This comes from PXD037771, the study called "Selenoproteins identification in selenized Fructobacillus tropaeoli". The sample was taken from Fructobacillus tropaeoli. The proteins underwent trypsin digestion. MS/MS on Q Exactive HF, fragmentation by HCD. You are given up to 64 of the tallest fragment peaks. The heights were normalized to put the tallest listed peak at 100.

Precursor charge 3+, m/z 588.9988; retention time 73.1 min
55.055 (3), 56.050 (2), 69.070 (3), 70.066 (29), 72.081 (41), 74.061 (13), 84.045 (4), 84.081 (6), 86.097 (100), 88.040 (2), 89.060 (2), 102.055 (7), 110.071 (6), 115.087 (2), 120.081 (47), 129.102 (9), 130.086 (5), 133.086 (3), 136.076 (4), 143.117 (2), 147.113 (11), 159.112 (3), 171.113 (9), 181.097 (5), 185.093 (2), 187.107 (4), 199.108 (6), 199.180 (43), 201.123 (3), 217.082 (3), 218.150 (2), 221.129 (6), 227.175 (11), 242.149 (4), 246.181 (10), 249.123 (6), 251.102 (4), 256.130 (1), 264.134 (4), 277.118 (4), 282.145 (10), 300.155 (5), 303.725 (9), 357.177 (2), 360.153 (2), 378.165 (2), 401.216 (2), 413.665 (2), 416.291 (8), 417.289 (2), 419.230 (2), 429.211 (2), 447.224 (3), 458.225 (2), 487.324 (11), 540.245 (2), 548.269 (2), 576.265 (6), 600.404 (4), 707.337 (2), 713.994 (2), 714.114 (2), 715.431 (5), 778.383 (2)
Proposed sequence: IIPTTFEFTDIAGIVK (prob. 90%)
Mods: none; Theoretical neutral mass: 1763.9709 Da; Precursor error: +2.1 ppm; Cleavages seen: 7 of 15; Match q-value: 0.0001; Organism: Fructobacillus tropaeoli; Precursor neutral mass: 1763.975 Da
Ions assigned:
y1	147.113
y1²⁺	74.061
y2	246.181
y4	416.291
y5	487.324
y6	600.404
y7	715.431
b2	227.175
y1-H2O	129.102
y1-NH3	130.086
a2	199.180
internal GI-CO	143.117
internal GI	171.113
internal PT-H2O	181.097
internal PT	199.108
internal TD	217.082
internal TF-CO	221.129
internal IAG	242.149
internal TF	249.123
internal FE	277.118
internal PTT-H2O	282.145
internal PTT	300.155
internal DIAG	357.177
internal TFE-H2O	360.153
internal TFE	378.165
internal PTTF	447.224
internal PTTFE	576.265
imm P	70.066
imm V	72.081
imm E-H2O	84.045
imm K-NH3	84.081
imm L/I	86.097
imm D	88.040
imm E	102.055
imm F	120.081